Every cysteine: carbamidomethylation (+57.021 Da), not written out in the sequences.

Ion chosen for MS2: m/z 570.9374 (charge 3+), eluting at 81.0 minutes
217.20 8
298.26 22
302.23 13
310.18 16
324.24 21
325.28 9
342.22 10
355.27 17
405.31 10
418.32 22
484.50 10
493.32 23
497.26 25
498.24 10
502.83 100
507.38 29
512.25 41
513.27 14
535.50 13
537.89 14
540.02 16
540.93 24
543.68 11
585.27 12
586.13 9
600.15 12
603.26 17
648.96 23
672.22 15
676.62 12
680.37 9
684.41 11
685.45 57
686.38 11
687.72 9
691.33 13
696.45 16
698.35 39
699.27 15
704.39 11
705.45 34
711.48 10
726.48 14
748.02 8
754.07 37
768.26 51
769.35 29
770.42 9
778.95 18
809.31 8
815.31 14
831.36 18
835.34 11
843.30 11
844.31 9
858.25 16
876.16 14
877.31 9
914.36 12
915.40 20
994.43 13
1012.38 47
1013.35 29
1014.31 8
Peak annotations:
* 302.23 = y2+
* 512.25 = y4+
* 698.35 = y5+
* 835.34 = y6+
* 418.32 = y6++
* 497.26 = y8++
* 540.93 = y9++
* 685.45 = y11++
* 754.07 = y12++
* 502.83 = y12+++
* 342.22 = b3+
* 876.16 = b8+
* 507.38 = b9++
* 600.15 = b10++
* 648.96 = b11++
* 705.45 = b12++
* 778.95 = b13++
* 680.37 = y5-H2O+
* 513.27 = y4+ 13C
* 699.27 = y5+ 13C
* 877.31 = b8+ 13C
Peptide matches:
1. GFHCESSAHWPIFK(+8), 99%
Mods: a heavy SILAC label on K14
Formula: C73[13C]6H107N19[15N]2O20S
Theoretical neutral mass: 1709.7864 Da
Precursor mass error: +2.3 ppm
Matched intensity: 46%
Bond coverage: 10 of 13
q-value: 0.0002
Taxon: Homo sapiens
Observed mass: 1709.790 Da
Order not shown by the fragments: G1-F2, C4-E5, S7-A8

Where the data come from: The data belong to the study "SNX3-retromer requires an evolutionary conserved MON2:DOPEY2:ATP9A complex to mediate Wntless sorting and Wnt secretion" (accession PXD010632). The sample was taken from Homo sapiens. Sample details: strain: RPE-1; material: cell lysate; extract: GFP nanotrap immunoprecipitation; silac channels: GFP (light), GFP-SNX3 (medium), GFP-SNX12 (heavy). Digestion enzyme: trypsin. Instrument: LTQ Orbitrap Velos (fragmentation by CID). Expect fragment mass errors of up to 0.5 m/z.